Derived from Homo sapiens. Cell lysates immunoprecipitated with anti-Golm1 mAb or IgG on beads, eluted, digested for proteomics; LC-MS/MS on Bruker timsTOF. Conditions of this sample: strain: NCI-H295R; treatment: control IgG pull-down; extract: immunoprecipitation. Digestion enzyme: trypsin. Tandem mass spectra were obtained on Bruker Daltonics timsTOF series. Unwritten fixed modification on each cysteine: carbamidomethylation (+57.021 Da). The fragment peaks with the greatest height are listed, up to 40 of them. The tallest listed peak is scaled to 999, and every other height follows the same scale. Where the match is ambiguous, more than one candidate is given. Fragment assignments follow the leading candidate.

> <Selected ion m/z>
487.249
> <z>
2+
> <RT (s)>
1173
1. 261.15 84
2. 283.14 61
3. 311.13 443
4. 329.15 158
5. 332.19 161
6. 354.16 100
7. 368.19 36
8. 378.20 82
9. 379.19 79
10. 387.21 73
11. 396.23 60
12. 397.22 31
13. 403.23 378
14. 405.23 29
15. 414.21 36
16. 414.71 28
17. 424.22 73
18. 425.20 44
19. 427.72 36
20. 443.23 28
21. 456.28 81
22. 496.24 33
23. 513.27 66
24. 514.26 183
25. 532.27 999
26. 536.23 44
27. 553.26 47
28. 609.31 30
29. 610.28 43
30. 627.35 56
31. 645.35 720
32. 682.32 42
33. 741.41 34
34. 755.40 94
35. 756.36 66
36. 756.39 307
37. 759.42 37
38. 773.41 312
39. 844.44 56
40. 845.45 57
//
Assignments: y2 +NK at 261.15, y3 +A at 332.19, y4 +A at 403.23, y5 +E at 532.27, y6 +I at 645.35, y7 +Q at 773.41, y7++ at 387.21, y8 +A at 844.44, b3 +EAQ at 329.15, y5-H2O at 514.26, y6-H2O at 627.35, y7-H2O at 755.40, y7-NH3 at 756.39, y7-H2O++ at 378.20, y8-NH3++ at 414.21, b3-H2O at 311.13, b4-H2O at 424.22, b4-NH3 at 425.20, y8 isotope at 845.45
Proposed peptides: {"EAQIEAANK": "99%"}
Modified residues: none; Elemental formula: C40H68N12O16; Intensity explained: 81%; Backbone bonds with an ion: 7 of 8; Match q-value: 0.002; Protein: Myosin-10 (MYH10, P35580); Taxon: Homo sapiens; Observed mass: 972.483 Da